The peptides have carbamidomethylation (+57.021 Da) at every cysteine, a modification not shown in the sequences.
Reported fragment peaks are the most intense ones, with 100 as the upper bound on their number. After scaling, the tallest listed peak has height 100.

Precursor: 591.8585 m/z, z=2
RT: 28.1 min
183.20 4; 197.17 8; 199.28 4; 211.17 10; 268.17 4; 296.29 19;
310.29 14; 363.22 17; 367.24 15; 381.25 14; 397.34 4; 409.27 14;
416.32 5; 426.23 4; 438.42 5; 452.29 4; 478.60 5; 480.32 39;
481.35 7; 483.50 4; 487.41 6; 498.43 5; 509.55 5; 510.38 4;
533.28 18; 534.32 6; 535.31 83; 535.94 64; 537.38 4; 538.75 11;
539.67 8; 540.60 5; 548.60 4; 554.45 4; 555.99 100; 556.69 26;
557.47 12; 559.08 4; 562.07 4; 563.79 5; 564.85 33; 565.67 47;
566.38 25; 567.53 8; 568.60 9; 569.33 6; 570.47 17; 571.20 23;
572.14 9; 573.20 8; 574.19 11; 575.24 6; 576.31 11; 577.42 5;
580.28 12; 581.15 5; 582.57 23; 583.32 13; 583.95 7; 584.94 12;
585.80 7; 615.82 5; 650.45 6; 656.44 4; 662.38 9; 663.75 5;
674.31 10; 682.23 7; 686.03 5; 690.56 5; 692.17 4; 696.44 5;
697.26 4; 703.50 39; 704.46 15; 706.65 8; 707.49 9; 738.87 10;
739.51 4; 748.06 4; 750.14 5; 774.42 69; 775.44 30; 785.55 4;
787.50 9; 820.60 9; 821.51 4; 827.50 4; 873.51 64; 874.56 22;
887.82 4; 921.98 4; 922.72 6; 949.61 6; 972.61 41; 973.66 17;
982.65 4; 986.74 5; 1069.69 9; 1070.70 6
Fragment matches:
* 183.20 = a2
* 211.17 = b2
* 310.29 = b3
* 363.22 = y3
* 381.25 = a4
* 409.27 = b4
* 452.29 = a5
* 480.32 = b5
* 481.35 = b5 iso1
* 533.28 = y5
* 534.32 = y5 iso1
* 535.31 = y11^2
* 650.45 = b7
* 703.50 = y7
* 704.46 = y7 iso1
* 707.49 = b8
* 774.42 = y8
* 775.44 = y8 iso1
* 820.60 = b9
* 821.51 = b9 iso1
* 873.51 = y9
* 874.56 = y9 iso1
* 972.61 = y10
* 973.66 = y10 iso1
* 1069.69 = y11
* 1070.70 = y11 iso1
Likeliest peptide: IPVVAIGGISEK [0.99]
PTMs: none | Chemical formula: C54H95N13O16 | Theoretical neutral mass: 1181.7020 Da | Precursor error: +0.4 ppm | Explained intensity: 42% | Source protein: Thiamine-phosphate synthase (thiE, A0ABT5UP36) | Taxon: Eubacterium limosum | Order not fixed by the main ion series: I6-G7, S10-K12

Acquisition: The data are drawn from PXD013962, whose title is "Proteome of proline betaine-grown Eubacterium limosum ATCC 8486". Sample source (organism): Eubacterium limosum. Sample conditions: strain: ATCC 8486; material: cells; medium: defined medium with 50 mM proline betaine; treatment: growth substrate proline betaine. Digested with trypsin. Tandem mass spectra were obtained on Orbitrap Fusion. The fragment scans are low resolution (about ±0.5 m/z).